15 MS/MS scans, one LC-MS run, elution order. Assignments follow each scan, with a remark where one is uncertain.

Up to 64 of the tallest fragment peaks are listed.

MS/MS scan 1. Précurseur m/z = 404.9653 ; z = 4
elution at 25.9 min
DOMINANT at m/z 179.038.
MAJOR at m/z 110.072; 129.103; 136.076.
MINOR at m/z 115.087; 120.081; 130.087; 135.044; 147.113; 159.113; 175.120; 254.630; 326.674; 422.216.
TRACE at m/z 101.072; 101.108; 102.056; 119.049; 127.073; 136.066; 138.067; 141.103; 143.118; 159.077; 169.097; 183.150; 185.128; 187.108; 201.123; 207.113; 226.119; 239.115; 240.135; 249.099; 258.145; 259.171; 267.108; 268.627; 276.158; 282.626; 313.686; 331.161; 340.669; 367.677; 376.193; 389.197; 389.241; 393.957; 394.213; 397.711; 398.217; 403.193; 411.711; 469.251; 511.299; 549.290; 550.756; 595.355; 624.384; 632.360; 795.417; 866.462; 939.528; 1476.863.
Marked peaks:
y1-H2O	129.103
Imm-H	110.072
Imm-Y	136.076
y1	147.113
y1-NH3	130.087
y2-H2O	258.145
y3	389.241
y5	632.360
b9++	550.756
Imm-E	102.056
b6++	376.193
y8++	469.251
y6++	398.217
a2	239.115
b2	267.108
y6	795.417
y2	276.158
b6-NH3++	367.677
b4-NH3++	282.626
b5++	340.669
b7-NH3++	403.193
b7++	411.711
y4++	259.171
y7	866.462
Imm-K	101.108
b2-H2O	249.099
Putative IDs:
#1 HEEK[+57.0215]VAAYDKLEK [tentative, 40%]
#2 HEE[+57.0215]KVAAYDKLEK [speculative, 30%]

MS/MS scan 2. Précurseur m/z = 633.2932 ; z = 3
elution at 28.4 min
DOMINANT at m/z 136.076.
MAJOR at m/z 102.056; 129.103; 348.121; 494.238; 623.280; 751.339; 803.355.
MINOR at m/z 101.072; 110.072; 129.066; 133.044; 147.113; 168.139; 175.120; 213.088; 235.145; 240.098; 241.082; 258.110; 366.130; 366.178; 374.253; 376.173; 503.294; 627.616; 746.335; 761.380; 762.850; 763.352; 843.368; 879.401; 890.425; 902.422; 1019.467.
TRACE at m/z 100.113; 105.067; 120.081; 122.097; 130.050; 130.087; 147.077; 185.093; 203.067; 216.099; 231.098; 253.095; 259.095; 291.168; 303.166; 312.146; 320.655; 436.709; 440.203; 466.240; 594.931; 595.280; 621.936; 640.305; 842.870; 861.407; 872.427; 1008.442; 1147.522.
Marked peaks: no ion series assigned
Putative IDs: none found

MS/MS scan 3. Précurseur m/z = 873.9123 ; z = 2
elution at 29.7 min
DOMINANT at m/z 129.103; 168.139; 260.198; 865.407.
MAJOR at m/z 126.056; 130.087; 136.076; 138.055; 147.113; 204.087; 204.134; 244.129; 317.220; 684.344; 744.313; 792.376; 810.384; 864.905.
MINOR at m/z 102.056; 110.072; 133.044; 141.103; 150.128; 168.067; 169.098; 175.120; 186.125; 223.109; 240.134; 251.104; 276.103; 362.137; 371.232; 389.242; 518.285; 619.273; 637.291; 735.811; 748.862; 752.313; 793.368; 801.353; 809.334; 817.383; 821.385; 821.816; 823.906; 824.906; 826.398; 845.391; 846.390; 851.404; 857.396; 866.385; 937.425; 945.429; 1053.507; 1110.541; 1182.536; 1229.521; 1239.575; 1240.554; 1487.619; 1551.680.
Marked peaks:
y1-H2O	129.103
parent-NH3++	865.407
y2	260.198
y1	147.113
Imm-Y	136.076
b11++	744.313
parent-H2O++	864.905
y1-NH3	130.087
y12++	792.376
y10++	684.344
y6	810.384
y11++	748.862
y9	1239.575
y4	518.285
y6-NH3	793.368
a2	223.109
b3-H2O	362.137
b11	1487.619
b9	1229.521
b2	251.104
b5	637.291
b6	752.313
y8	1110.541
Imm-E	102.056
b11-NH3++	735.811
b5-H2O	619.273
y3	389.242
y3-H2O	371.232
b7	937.425
Putative IDs:
#1 YSEKEDK[+57.0215]YEEEIK [tentative, 55%]
#2 YSEKED[+57.0215]KYEEEIK [speculative, 15%]

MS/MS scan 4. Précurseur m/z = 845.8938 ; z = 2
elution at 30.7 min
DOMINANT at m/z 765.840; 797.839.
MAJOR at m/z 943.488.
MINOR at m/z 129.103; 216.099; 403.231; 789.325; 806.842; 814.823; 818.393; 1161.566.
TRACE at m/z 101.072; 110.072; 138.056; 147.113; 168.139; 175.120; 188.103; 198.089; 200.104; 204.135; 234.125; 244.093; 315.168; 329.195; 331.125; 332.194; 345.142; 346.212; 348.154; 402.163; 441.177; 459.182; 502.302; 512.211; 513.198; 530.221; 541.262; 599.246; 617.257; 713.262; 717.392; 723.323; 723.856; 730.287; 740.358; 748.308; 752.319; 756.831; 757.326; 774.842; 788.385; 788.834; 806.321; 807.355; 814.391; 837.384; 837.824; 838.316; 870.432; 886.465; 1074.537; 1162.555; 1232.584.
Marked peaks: no ion series assigned
Putative IDs: no peptide assigned

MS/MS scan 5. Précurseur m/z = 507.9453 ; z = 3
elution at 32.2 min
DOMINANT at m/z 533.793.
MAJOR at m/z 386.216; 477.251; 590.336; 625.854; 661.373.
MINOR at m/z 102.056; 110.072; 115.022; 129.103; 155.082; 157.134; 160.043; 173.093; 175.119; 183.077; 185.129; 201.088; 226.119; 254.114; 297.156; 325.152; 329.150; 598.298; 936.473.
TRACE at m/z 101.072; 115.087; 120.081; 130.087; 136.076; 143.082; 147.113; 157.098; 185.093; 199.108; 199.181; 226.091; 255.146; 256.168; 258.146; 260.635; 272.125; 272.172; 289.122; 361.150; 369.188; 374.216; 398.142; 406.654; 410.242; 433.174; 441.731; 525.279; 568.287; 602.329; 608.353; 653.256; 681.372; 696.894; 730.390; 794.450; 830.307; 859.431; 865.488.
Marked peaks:
y9++	533.793
y10++	590.336
y8++	477.251
y12++	661.373
y3	386.216
y11++	625.854
AI-CO internal	157.134
b3-H2O	254.114
b4-H2O	325.152
a2	173.093
y1	175.119
AI internal	185.129
a1	102.056
y5	598.298
b2	201.088
b2-H2O	183.077
y8-NH3	936.473
y2	272.172
b3	272.125
y3-NH3	369.188
AA-CO internal	115.087
y7++	441.731
y2-NH3	255.146
y13++	696.894
AAI internal	256.168
Imm-Q	101.072
AA internal	143.082
y9-NH3++	525.279
Putative IDs:
#1 EAAAIIAQRPDNPR [firm, 99%]
PTMs: none
Source protein: Drebrin (DBN1, Q16643)
Organism: Homo sapiens
Order taken from the database: Q8-R9, P10-D11

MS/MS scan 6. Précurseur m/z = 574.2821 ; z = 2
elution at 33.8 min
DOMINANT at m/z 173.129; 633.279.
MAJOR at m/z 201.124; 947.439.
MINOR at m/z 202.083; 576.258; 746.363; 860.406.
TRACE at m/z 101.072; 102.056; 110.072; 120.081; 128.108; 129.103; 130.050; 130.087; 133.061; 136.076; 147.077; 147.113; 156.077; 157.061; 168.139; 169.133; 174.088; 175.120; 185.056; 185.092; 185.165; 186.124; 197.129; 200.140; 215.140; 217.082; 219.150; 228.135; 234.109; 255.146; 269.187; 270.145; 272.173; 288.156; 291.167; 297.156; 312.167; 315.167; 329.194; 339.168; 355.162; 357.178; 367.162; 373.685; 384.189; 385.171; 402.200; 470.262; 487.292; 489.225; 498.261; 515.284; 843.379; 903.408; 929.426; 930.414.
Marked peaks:
y6	633.279
y7	746.363
y5	576.258
y4	489.225
b4-H2O	384.189
y3	329.194
y1	175.120
b5	515.284
b4	402.200
y2	272.173
y2-NH3	255.146
y3-NH3	312.167
y7++	373.685
a5	487.292
Putative IDs:
#1 [+57.0215]-SVSALGSC[+57.0215]GPR [fair, 70%]

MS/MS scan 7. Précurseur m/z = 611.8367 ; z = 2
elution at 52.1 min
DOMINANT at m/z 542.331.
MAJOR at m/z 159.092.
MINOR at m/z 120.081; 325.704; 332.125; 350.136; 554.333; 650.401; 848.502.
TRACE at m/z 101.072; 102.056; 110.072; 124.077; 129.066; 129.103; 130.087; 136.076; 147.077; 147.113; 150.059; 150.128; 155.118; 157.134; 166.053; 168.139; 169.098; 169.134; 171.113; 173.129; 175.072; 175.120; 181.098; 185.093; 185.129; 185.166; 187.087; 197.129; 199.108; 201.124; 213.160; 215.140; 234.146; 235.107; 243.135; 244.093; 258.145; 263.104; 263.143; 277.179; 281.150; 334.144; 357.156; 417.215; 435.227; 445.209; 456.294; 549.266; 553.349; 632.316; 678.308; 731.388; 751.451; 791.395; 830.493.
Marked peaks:
Imm-W	159.092
y8	848.502
y6++	325.704
y6	650.401
y1	175.120
b3-H2O	357.156
y5	553.349
y7	751.451
y5++	277.179
y8-H2O	830.493
y4	456.294
Putative IDs:
#1 TSWPTPPPALR [firm, 99%]
PTMs: none
Source protein: Unconventional myosin-Ic (MYO1C, O00159)
Organism: Homo sapiens
Order taken from the database: T1-W3, P8-L10

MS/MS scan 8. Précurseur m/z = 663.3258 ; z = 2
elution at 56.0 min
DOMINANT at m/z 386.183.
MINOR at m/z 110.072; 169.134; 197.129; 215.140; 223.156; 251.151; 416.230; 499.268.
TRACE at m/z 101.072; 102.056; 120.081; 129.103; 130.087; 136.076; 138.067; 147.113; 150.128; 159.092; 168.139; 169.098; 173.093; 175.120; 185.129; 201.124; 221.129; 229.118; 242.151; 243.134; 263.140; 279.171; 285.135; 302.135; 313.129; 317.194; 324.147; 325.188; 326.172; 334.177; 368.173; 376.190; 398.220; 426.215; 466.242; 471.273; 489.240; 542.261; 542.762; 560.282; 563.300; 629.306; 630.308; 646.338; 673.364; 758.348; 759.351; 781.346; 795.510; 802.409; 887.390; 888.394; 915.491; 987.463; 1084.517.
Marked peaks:
a2	215.140
Imm-Y	136.076
Imm-F	120.081
y7	887.390
y1	175.120
b2	243.134
a1	102.056
y5	629.306
y6	758.348
y4	466.242
y9++	542.261
Putative IDs:
#1 EIPVEEYSFGR [good, 85%]
PTMs: none
Source protein: Unconventional myosin-Ib (MYO1B, O43795)
Organism: Homo sapiens
Order taken from the database: E1-I2, P3-V4, S8-G10

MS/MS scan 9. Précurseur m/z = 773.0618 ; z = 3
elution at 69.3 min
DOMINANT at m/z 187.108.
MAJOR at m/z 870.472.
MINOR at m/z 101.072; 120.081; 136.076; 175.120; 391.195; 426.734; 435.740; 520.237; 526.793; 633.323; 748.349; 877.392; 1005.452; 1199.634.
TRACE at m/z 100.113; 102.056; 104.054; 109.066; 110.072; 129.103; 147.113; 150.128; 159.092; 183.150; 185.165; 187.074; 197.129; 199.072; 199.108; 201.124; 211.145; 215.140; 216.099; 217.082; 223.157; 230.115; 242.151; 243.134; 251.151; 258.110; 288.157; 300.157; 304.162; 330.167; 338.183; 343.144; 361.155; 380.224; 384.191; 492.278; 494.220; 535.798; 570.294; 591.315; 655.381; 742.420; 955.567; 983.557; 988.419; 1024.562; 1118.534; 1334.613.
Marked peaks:
b7	870.472
y7	877.392
y8	1005.452
Imm-Q	101.072
y6	748.349
y1	175.120
y5	633.323
b10	1199.634
y3	391.195
b7++	435.740
b7-H2O++	426.734
y4	520.237
b9-H2O++	526.793
Imm-E	102.056
b8	983.557
y9	1118.534
QI internal	242.151
ES internal	217.082
b5	655.381
SQ internal	216.099
y11	1334.613
IS internal	201.124
EL-CO internal	215.140
y8-NH3	988.419
a8	955.567
b10-H2O++	591.315
ES-H2O internal	199.072
EL internal	243.134
QE-CO internal	230.115
y8-H2O++	494.220
b6	742.420
LES internal	330.167
y2	304.162
b9++	535.798
b8++	492.278
QE internal	258.110
Putative IDs:
#1 IR[+14.0157]ELESQISELQEDLESER [speculative, 30%]
#2 IRE[+14.0157]LESQISELQEDLESER [speculative, 30%]
#3 IRELE[+14.0157]SQISELQEDLESER [speculative, 30%]
Source protein: Myosin-9 (MYH9, P35579)
Organism: Homo sapiens

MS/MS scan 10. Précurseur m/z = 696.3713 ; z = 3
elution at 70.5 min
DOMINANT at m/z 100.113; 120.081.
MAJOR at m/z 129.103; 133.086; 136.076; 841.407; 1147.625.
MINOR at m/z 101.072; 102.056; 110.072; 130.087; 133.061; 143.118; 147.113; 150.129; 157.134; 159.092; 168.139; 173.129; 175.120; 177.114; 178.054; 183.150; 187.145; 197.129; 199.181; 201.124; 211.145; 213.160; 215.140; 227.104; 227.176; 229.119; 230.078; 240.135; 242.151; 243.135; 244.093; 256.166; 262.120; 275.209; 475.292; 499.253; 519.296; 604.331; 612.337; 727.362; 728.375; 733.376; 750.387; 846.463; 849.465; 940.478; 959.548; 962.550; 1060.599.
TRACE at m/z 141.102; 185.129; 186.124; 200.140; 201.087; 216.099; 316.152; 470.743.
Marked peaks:
y1-H2O	129.103
b7	841.407
y10	1147.625
y7	846.463
y1	147.113
y6	733.376
b6	727.362
b4	499.253
Imm-Q	101.072
Imm-E	102.056
b5	612.337
y2	275.209
y8	959.548
y1-NH3	130.087
y9	1060.599
y5	604.331
b2	242.151
y4	475.292
b8	940.478
Putative IDs:
#1 LQNE[+14.0157]LDNVSTLLEEAEKK [fair, 80%]

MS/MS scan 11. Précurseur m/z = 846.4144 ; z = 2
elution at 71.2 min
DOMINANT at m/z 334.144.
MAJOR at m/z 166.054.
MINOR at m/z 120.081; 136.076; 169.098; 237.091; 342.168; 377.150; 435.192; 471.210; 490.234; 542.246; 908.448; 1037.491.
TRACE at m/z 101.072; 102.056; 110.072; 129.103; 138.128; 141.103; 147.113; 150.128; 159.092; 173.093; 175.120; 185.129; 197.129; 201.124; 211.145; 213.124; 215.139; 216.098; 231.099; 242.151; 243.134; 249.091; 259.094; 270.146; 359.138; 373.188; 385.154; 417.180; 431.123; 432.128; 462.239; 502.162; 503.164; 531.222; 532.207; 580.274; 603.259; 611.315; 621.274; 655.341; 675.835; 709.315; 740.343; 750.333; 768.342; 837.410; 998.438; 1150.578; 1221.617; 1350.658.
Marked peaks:
b4	471.210
b5	542.246
b3	342.168
y8	1037.491
Imm-F	120.081
y7	908.448
b2	213.124
y6	837.410
y1	175.120
y9	1150.578
Imm-E	102.056
y12++	740.343
y10	1221.617
y5	709.315
a2	185.129
y10++	611.315
y11	1350.658
b6	655.341
y4	580.274
y11++	675.835
Putative IDs:
#1 [+27.9949]-ALEEALEAKEEFER [good, 85%]
PTMs: formylation on the N-terminus
Source protein: Myosin-10 (MYH10, P35580)
Organism: Homo sapiens
Order taken from the database: A1-L2, E11-E13

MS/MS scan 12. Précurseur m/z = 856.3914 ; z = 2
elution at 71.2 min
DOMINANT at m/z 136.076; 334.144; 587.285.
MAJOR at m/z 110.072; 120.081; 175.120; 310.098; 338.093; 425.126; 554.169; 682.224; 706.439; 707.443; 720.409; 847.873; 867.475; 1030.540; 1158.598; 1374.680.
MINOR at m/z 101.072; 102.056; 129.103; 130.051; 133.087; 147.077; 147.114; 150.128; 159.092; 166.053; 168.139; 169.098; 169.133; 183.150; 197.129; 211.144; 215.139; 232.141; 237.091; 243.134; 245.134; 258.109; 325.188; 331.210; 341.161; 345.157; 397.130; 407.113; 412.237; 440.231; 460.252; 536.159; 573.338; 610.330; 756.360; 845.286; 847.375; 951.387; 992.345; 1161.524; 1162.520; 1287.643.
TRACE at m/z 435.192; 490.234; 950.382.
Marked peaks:
Imm-Y	136.076
b3	338.093
Imm-F	120.081
Imm-H	110.072
y7	867.475
y8	1030.540
b4	425.126
y1	175.120
y6	720.409
b6	682.224
b5	554.169
a3	310.098
parent-NH3++	847.873
y11	1374.680
y9	1158.598
y2	232.141
parent-H2O++	847.375
y3	331.210
Imm-Q	101.072
b7	845.286
y4	460.252
b5-H2O	536.159
y5	573.338
Imm-E	102.056
y10	1287.643
a4	397.130
LE-CO internal	215.139
b4-H2O	407.113
LE internal	243.134
EQ internal	258.109
Putative IDs:
#1 C[+39.9949]GHSEQYFFLEVGR [tentative, 40%]

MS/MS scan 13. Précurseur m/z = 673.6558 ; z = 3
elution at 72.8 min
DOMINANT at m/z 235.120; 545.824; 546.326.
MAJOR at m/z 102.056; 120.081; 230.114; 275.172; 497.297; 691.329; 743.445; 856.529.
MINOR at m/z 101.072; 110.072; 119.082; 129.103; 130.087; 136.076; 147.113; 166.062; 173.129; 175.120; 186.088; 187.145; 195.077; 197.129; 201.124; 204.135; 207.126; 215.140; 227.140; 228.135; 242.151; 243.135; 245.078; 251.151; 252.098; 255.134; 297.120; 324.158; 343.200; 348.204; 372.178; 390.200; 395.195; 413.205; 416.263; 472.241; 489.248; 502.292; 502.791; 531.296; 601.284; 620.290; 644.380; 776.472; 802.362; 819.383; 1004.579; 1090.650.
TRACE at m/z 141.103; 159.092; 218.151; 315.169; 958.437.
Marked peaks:
Imm-E	102.056
b2	230.114
y6	691.329
y5	620.290
Imm-Q	101.072
y1-H2O	129.103
y1	147.113
y7-NH3	802.362
y3	390.200
y2-NH3	201.124
b5	601.284
y1-NH3	130.087
b3	343.200
y7	819.383
b4	472.241
y2	218.151
b8	958.437
Putative IDs:
#1 TQLEELEDELQATED[+57.0215]AK [tentative, 60%]
#2 TQLEELEDELQATE[+57.0215]DAK [speculative, 10%]

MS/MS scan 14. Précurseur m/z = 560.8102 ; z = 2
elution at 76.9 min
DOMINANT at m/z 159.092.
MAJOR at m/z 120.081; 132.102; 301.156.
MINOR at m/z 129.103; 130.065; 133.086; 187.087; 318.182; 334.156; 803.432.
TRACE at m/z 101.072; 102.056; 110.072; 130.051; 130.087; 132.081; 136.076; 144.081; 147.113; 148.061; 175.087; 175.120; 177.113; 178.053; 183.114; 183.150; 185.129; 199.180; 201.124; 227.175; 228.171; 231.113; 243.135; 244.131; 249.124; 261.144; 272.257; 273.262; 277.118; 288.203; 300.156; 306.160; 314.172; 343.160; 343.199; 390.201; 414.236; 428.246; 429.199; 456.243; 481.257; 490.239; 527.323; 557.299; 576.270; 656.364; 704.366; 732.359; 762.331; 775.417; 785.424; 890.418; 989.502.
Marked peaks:
Imm-W	159.092
Imm-F	120.081
y1	132.102
b7	803.432
y2	318.182
FW internal	334.156
DALE internal	429.199
Imm-E	102.056
b6	656.364
FW-CO internal	306.160
LE internal	243.135
DAL internal	300.156
b2	228.171
AL internal	185.129
b5	527.323
b7-H2O	785.424
b3	343.199
b4	414.236
ALE internal	314.172
EF-CO internal	249.124
LEF internal	390.201
EF internal	277.118
KD internal	244.131
Putative IDs:
#1 VKDALEFWL [firm, 99%]
PTMs: none
Source protein: Amino acid transporter heavy chain SLC3A2 (SLC3A2, P08195)
Organism: Homo sapiens
Order taken from the database: V1-K2

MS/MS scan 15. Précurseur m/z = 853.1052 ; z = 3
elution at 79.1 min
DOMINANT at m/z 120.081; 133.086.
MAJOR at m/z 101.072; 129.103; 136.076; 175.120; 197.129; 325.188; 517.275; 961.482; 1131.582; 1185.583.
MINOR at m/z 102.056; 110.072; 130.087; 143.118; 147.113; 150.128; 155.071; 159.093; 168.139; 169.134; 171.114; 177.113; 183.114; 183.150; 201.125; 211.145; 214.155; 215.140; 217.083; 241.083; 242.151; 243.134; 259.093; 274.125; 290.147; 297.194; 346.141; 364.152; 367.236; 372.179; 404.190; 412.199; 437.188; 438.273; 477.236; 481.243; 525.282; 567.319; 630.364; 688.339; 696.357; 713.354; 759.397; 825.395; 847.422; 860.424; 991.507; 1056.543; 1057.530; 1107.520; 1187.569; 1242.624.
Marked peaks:
Imm-F	120.081
Imm-Q	101.072
b10	1185.583
y10	1131.582
y8	961.482
y1-H2O	129.103
Imm-E	102.056
b3-H2O	346.141
Imm-H	110.072
b3	364.152
y7	860.424
y8++	481.243
y17++	991.507
y5	688.339
y1	147.113
b4	477.236
b9	1056.543
y1-NH3	130.087
y11-NH3	1242.624
IEE internal	372.179
b2	217.083
y9-NH3	1057.530
Putative IDs:
#1 DTFIVHTIEEIQGLTTAHEQFK [firm, 99%]
PTMs: none
Source protein: Alpha-actinin-1 (ACTN1, P12814)
Organism: Homo sapiens
Order taken from the database: D1-T2, H6-E9, I11-Q12, G13-L14, T16-A17, H18-F21

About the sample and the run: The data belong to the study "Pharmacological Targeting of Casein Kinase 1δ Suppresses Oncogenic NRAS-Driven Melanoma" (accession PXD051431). In terms of species, the sample is from Homo sapiens. The study asks how oncogenic NRAS Q61 mutants are stabilised in melanoma and identifies CK1δ and the deubiquitinase USP46 as regulators. Tandem affinity purification coupled to mass spectrometry was used to find interactors of FLAG-S-tagged NRAS Q61R and USP46, compared with an empty vector control, in melanoma cells. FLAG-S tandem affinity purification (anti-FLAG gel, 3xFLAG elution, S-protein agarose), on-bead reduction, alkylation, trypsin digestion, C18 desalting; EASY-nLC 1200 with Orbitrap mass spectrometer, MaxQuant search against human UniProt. Experimental condition: strain: SK-MEL-103; material: cells; treatment: bait: FLAG-S-NRAS Q61R; extract: tandem affinity purification (anti-FLAG then S-protein). Digestion: trypsin. Instrument = Q Exactive; fragmentation = HCD.